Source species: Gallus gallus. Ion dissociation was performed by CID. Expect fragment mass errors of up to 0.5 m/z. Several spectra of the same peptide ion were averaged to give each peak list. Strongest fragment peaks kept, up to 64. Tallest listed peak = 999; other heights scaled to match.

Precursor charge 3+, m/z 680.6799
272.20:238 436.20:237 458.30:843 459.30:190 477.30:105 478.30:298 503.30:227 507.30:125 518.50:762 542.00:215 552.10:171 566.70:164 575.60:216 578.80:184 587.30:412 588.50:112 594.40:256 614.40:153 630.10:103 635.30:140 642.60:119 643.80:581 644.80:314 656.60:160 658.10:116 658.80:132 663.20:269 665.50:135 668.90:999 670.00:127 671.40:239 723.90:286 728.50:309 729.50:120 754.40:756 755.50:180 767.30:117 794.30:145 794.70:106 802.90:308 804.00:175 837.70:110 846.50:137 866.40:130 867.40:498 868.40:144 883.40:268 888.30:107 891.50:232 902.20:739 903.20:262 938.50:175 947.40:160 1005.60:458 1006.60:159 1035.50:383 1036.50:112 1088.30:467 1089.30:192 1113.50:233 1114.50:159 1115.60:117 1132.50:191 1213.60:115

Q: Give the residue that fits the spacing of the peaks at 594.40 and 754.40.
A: Taking the difference yields 160.00, in agreement with cysteine (C) with carbamidomethylation, residue mass 160.03.

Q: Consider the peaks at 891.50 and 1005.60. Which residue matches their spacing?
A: It works out to 114.10, which fits asparagine (N) (residue mass 114.04).

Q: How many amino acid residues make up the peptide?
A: The peptide is 18 residues long.

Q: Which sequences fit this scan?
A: VRVELMYNPALC[+57.0215]SASTTK, probability 0.99

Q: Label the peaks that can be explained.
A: 436.20 -> y4, 503.30 -> b8^2, 507.30 -> y5, 518.50 -> y10^2, 552.10 -> b9^2, 575.60 -> y11^2, 587.30 -> b10^2, 594.40 -> y6, 643.80 -> b11^2, 723.90 -> b12^2, 728.50 -> b6, 729.50 -> b6 13C, 754.40 -> y7, 755.50 -> y7 13C, 767.30 -> b13^2, 802.90 -> b14^2, 846.50 -> b15^2, 867.40 -> y8, 868.40 -> y8 13C, 891.50 -> b7, 938.50 -> y9, 947.40 -> b17^2, 1005.60 -> b8, 1006.60 -> b8 13C, 1035.50 -> y10, 1036.50 -> y10 13C

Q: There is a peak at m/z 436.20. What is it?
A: The ion y4 gives the peak at m/z 436.20; it corresponds to the last 4 residues (STTK), charge 1+.

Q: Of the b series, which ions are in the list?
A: b6, b7, b8, b9, b10, b11, b12, b13, b14, b15 and b17.

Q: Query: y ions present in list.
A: y4, y5, y6, y7, y8, y9, y10 and y11.